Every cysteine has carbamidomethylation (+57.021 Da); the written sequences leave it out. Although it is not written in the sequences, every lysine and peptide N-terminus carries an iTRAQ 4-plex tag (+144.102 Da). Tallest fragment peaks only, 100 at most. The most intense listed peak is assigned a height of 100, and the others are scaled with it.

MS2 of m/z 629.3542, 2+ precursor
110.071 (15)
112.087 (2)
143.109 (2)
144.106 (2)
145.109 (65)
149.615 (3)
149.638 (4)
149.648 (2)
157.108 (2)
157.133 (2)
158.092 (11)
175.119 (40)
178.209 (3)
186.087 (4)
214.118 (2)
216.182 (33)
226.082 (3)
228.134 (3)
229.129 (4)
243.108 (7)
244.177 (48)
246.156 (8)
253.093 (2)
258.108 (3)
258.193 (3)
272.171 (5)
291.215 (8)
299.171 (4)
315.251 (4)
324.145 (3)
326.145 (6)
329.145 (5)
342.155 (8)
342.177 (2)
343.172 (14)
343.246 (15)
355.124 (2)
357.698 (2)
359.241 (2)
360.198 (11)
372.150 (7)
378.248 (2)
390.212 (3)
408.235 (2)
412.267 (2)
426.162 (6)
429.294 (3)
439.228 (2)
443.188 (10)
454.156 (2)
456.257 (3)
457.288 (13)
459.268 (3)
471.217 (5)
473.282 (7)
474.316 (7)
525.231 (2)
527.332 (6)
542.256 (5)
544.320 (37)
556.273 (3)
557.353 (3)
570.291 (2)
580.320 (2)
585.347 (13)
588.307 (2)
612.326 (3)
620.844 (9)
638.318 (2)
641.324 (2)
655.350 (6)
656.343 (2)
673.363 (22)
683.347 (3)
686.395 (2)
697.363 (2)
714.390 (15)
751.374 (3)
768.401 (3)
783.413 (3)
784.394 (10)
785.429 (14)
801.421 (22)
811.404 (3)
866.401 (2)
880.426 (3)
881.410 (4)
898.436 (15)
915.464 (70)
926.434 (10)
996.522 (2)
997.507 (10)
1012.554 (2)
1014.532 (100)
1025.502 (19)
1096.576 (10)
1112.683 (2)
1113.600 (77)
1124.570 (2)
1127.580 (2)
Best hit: VVNQEAINAR
Reliability: very strong
Chemical formula: C50[13C]3H92N17[15N]O17 | Mass error: -1.6 ppm | Share of listed intensity explained: 72% | Bond coverage: 9 of 9 | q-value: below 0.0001
Annotation: 1014.532 = y9, 915.464 = y8, 145.109 = whole tag, 244.177 = b1, 175.119 = y1, 544.320 = y5, 216.182 = a1, 673.363 = y6, 801.421 = y7, 714.390 = b5, 343.246 = b2, 898.436 = y8-NH3, 785.429 = b6, 343.172 = y3-NH3, 585.347 = b4, 457.288 = b3, 158.092 = y1-NH3, 360.198 = y3, 784.394 = y7-NH3, 443.188 = NQEA internal, 997.507 = y9-NH3, 620.844 = prec-NH3++, 246.156 = y2, 473.282 = y4, 372.150 = NQE internal, 243.108 = NQ internal, 655.350 = y6-H2O, 329.145 = QEA internal, 471.217 = VNQE internal, 299.171 = AIN internal, 229.129 = y2-NH3, 315.251 = a2, 186.087 = NA internal, 429.294 = a3, 783.413 = y7-H2O, 456.257 = y4-NH3, 768.401 = b6-NH3, 557.353 = a4, 228.134 = IN internal, 258.108 = QE internal, 112.087 = imm(R-NH3), 697.363 = b5-NH3, 214.118 = VN internal, 342.177 = VNQ internal, 996.522 = y9-H2O, 157.108 = y1-H2O, 686.395 = a5, 1012.554 = b8

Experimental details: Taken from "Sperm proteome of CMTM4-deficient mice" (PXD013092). Taxon: Mus musculus. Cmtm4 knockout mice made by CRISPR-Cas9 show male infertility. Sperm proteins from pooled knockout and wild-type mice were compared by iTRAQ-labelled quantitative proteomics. Sample conditions: material: sperm; itraq mix: Cmtm4 knockout and wild type. The sample was digested using trypsin. Note that the instrument was Q Exactive.